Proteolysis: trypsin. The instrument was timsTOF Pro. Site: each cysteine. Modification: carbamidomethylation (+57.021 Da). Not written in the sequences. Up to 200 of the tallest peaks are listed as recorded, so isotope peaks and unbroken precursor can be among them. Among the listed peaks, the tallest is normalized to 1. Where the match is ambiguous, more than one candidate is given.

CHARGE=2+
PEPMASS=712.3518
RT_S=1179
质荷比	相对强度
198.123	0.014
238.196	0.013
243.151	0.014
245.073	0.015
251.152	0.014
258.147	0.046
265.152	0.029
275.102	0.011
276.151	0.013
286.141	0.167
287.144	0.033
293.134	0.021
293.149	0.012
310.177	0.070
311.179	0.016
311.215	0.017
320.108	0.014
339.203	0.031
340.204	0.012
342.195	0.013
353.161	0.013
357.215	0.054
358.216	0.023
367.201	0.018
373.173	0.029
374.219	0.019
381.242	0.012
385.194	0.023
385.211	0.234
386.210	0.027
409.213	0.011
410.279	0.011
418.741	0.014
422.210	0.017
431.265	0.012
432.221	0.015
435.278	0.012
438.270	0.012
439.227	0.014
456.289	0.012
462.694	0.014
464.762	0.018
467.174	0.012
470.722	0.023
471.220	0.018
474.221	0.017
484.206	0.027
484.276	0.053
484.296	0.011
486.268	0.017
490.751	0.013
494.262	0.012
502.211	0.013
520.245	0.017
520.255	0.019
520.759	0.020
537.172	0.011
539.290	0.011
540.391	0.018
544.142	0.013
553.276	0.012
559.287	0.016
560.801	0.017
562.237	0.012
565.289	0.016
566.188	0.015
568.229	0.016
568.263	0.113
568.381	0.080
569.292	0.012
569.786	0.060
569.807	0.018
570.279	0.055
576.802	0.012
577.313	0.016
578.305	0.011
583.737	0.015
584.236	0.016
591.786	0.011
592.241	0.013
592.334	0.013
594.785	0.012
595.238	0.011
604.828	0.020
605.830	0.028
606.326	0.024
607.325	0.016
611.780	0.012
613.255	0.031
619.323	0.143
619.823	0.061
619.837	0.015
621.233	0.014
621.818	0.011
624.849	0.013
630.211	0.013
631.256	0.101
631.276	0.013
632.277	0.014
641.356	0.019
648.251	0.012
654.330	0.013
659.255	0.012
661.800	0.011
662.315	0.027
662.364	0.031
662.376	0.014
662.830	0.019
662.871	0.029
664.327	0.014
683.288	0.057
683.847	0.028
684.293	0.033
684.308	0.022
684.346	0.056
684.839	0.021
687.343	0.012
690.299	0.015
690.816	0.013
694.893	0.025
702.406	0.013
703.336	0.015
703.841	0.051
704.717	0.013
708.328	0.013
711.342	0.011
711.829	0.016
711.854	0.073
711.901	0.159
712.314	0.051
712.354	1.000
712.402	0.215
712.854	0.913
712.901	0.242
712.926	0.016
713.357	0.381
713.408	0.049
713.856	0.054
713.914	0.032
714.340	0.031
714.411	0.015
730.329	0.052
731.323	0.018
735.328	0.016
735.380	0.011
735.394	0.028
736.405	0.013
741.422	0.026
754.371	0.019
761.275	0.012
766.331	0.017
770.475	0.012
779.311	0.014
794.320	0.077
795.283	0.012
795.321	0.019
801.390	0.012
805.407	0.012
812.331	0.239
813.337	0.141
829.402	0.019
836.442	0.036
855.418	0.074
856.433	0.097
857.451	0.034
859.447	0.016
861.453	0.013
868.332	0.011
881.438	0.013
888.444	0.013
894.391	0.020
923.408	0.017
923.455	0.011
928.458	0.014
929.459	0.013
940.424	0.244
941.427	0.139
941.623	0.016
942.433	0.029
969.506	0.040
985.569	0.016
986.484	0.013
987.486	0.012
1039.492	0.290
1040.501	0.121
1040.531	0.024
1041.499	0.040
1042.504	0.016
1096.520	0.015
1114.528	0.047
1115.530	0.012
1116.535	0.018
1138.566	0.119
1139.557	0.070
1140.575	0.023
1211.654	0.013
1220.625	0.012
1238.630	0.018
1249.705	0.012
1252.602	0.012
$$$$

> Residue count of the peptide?
Peptide length = 12 residues.

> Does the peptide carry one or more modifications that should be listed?
Nope.

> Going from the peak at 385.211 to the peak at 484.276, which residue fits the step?
Peak-to-peak difference 99.065; matches valine (V), residue mass 99.068.

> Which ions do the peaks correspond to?
mz,ion
258.147,a3
286.141,b3
287.144,b3 isotope
293.149,y2-NH3
310.177,y2
311.179,y2 isotope
357.215,a4
358.216,a4 isotope
367.201,b4-H2O
373.173,internal KED
385.211,b4
386.210,b4 isotope
439.227,y3
470.722,y7 2+
471.220,y7 2+ isotope
484.276,b5
520.255,y8 2+
520.759,y8 2+ isotope
568.263,y4
569.786,y9 2+
619.323,y10 2+
619.823,y10 2+ isotope
683.288,y5
683.847,y11 2+
684.293,y5 isotope
703.336,p-H2O 2+
703.841,p-NH3 2+
712.354,p 2+
712.854,p 2+ isotope
713.357,p 2+ 2nd isotope
713.856,p 2+ 3rd isotope
741.422,b7
794.320,y6-H2O
795.321,y6-H2O isotope
812.331,y6
813.337,y6 isotope
856.433,b8
923.408,y7-NH3
940.424,y7
941.427,y7 isotope
942.433,y7 2nd isotope
1039.492,y8
1040.501,y8 isotope
1041.499,y8 2nd isotope
1042.504,y8 3rd isotope
1096.520,b10-H2O
1114.528,b10
1115.530,b10 isotope
1138.566,y9
1220.625,y10-NH3

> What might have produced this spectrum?
GEVVVKEDEEYK
Confidence: almost certain

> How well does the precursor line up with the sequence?
The theoretical value, m/z 712.3512, yields a relative error of +0.8 ppm.

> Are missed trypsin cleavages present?
Yes, 1; the enzyme did not cut after K6.